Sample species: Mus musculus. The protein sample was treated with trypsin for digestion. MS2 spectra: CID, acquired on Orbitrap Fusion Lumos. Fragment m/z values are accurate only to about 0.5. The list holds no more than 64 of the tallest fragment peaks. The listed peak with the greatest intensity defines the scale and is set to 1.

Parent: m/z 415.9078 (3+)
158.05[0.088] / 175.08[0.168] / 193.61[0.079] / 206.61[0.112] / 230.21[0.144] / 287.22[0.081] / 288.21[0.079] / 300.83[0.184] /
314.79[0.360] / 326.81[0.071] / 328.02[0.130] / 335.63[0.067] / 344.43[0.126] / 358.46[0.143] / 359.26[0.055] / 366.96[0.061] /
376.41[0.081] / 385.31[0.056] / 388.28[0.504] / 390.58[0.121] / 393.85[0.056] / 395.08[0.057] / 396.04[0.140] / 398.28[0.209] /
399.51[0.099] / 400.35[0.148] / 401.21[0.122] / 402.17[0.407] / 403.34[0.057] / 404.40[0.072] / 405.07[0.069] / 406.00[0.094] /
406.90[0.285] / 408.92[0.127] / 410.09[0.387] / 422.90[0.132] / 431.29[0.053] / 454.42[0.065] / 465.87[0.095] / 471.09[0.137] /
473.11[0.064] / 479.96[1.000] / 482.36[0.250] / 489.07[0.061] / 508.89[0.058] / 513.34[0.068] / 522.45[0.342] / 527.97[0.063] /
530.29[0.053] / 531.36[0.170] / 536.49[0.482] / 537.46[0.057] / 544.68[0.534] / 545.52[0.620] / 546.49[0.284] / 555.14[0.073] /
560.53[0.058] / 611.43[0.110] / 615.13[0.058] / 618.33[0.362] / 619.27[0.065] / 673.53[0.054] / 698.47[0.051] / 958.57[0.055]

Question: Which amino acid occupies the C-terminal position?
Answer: R (arginine).

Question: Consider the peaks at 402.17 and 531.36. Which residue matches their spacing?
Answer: Difference 129.19, in line with glutamate (E) (residue mass 129.04).

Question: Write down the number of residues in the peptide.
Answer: Residue count: 8.

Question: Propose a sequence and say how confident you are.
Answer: [TMT6plex]-RIESENLR
Chance of being right: 99%

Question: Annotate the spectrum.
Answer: 479.96 is b6++, 536.49 is b7++, 402.17 is y3, 410.09 is precursor-H2O+++, 618.33 is y5, 314.79 is b3++, 482.36 is b2-NH3, 300.83 is y5-H2O++, 531.36 is y4, 175.08 is y1, 358.46 is b4++, 422.90 is b5++, 611.43 is b3-NH3, 158.05 is y1-NH3, 193.61 is b1++, 619.27 is y5 isotope, 403.34 is y3 isotope, 958.57 is b6

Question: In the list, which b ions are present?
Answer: b1, b3, b4, b5, b6 and b7.